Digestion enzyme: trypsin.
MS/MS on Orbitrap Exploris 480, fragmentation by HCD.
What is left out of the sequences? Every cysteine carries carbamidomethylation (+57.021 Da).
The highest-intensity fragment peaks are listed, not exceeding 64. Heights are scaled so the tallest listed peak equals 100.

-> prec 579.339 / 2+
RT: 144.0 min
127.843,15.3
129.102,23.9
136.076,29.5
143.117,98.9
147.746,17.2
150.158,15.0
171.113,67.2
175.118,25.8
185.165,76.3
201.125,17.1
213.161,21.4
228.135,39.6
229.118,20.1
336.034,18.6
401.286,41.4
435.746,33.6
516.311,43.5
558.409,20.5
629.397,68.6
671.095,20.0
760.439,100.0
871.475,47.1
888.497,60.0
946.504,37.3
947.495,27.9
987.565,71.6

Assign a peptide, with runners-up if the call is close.
- GIVQMLDLLR (0.99)

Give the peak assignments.
760.439 → y6
143.117 → a2
185.165 → IV-28 internal
987.565 → y8
629.397 → y5
171.113 → b2
888.497 → y7
871.475 → y7-17
516.311 → y4
401.286 → y3
228.135 → VQ internal
435.746 → y7-18(2+)
175.118 → y1
213.161 → IV internal
229.118 → LD internal
201.125 → LD-28 internal

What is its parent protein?
S-adenosylmethionine synthase (metK, Q1LS34), residues 342 to 351.

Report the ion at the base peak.
The ion observed at m/z 760.439 is y6. It represents the last 6 residues (MLDLLR), charge 1+.

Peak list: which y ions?
y1, y3, y4, y5, y6, y7 and y8.

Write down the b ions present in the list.
b2.